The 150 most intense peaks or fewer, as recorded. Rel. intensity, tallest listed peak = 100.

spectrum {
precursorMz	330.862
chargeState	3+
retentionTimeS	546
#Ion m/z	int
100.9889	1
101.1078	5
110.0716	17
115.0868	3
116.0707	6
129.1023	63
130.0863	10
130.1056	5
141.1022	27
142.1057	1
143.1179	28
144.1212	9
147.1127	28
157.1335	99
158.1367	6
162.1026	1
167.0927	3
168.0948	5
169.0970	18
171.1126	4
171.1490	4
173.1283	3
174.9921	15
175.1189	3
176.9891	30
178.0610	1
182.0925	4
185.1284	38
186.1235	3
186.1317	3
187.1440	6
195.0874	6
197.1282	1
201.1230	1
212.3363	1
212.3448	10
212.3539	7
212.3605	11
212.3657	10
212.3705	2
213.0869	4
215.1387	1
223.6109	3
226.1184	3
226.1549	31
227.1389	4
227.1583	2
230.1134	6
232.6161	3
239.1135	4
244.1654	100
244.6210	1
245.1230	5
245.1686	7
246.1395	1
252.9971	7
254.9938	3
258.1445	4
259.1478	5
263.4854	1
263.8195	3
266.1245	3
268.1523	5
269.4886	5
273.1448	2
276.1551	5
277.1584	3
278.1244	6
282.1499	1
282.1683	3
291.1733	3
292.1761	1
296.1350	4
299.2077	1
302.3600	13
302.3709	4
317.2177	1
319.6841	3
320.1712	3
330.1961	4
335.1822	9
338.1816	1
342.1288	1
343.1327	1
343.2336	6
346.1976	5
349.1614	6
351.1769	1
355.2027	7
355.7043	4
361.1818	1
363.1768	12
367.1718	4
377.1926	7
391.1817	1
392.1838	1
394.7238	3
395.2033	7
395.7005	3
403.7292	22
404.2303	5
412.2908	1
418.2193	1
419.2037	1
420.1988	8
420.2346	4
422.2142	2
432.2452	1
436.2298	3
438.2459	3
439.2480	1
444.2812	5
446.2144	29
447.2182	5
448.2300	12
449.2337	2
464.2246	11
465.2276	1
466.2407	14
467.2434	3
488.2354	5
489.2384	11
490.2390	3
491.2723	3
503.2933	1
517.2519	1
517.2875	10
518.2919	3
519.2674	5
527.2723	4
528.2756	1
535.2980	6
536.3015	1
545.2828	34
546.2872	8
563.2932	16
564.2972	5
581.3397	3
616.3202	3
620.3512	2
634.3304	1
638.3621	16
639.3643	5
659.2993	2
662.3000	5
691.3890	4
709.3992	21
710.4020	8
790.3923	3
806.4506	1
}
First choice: LAPAGHTVPK (prob. 99%)
Modified residues: none
Monoisotopic mass: 989.5658 Da
Share of listed intensity explained: 53%
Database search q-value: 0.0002
Specificity: one end was not made by the enzyme
Residues whose order the peaks leave open: L1-A2
Fragment annotation: 147.11 -> y1 | 244.17 -> y2 | 343.23 -> y3 | 444.28 -> y4 | 581.34 -> y5 | 291.17 -> y5^2 | 638.36 -> y6 | 319.68 -> y6^2 | 709.40 -> y7 | 355.20 -> y7^2 | 806.45 -> y8 | 403.73 -> y8^2 | 269.49 -> y8^3 | 185.13 -> b2 | 129.10 -> y1-H2O | 130.09 -> y1-NH3 | 226.15 -> y2-H2O | 227.14 -> y2-NH3 | 282.17 -> y5-H2O^2 | 620.35 -> y6-H2O | 691.39 -> y7-H2O | 346.20 -> y7-H2O^2 | 394.72 -> y8-H2O^2 | 157.13 -> a2 | 226.12 -> internal PAG | 266.12 -> internal AGH | 278.12 -> internal GHT-H2O | 296.14 -> internal GHT | 320.17 -> internal HTV-H2O | 338.18 -> internal HTV | 363.18 -> internal PAGH | 367.17 -> internal AGHT | 395.20 -> internal GHTV | 464.22 -> internal PAGHT | 563.29 -> internal PAGHTV | 101.11 -> K immonium | 110.07 -> H immonium | 130.11 -> y1-H2O M+1 | 158.14 -> a2 M+1 | 186.13 -> b2 M+1 | 227.16 -> y2-H2O M+1 | 245.17 -> y2 M+1 | 355.70 -> y7^2 M+1 | 404.23 -> y8^2 M+1 | 465.23 -> internal PAGHT M+1 | 564.30 -> internal PAGHTV M+1 | 639.36 -> y6 M+1 | 710.40 -> y7 M+1

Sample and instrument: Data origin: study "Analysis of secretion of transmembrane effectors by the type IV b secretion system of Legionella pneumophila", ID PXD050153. Biological source: Legionella pneumophila. Proteins were subjected to digestion with trypsin. MS instrument: Q Exactive | fragmentation: HCD.